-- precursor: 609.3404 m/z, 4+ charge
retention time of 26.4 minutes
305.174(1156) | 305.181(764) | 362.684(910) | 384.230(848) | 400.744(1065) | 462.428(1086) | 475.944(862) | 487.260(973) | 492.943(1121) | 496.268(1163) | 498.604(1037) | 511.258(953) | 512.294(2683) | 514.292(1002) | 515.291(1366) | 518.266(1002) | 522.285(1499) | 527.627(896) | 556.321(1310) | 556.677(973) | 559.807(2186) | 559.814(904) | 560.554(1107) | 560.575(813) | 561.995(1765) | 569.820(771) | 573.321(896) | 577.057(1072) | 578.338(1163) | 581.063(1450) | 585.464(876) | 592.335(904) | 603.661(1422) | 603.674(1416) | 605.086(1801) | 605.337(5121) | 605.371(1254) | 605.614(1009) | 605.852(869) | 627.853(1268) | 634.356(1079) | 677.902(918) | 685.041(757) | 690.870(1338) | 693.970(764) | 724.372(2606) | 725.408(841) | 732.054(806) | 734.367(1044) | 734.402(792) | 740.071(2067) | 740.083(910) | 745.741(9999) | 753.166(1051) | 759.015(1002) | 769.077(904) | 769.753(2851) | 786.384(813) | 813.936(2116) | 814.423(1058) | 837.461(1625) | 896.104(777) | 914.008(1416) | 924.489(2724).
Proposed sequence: KAPSGRMSVLKNLQSLDPSHRI
Match probability: 0.90
Could also be: none
PTMs: none
Calculated monoisotopic mass: 2433.3274 Da
Mass error: +2.1 ppm
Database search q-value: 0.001
Protein match: Cholecystokinin (Cck, P09240)
Protein's organism: Mus musculus
Precursor neutral mass: 2433.332 Da
Residues whose order the peaks leave open: K1-A2, P3-S4, G5-L10, N12-Q14, S19-I22
Peak annotations:
305.174 y5^2+
362.684 y6^2+
384.230 b4
512.294 y4
514.292 b10^2+
518.266 y9-17^2+
569.820 b11-17^2+
578.338 b11^2+
605.086 parent-17^4+
724.372 y6
745.741 y20^3+
837.461 y7
924.489 y8

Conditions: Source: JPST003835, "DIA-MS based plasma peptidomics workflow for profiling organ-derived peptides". The specimen is from Mus musculus. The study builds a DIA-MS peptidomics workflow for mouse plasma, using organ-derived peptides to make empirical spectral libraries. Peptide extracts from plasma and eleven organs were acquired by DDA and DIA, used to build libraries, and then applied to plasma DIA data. Sample details: material: hippocampus; extract: endogenous peptide extract. These peptides were analyzed without prior protease digestion. Run on timsTOF HT.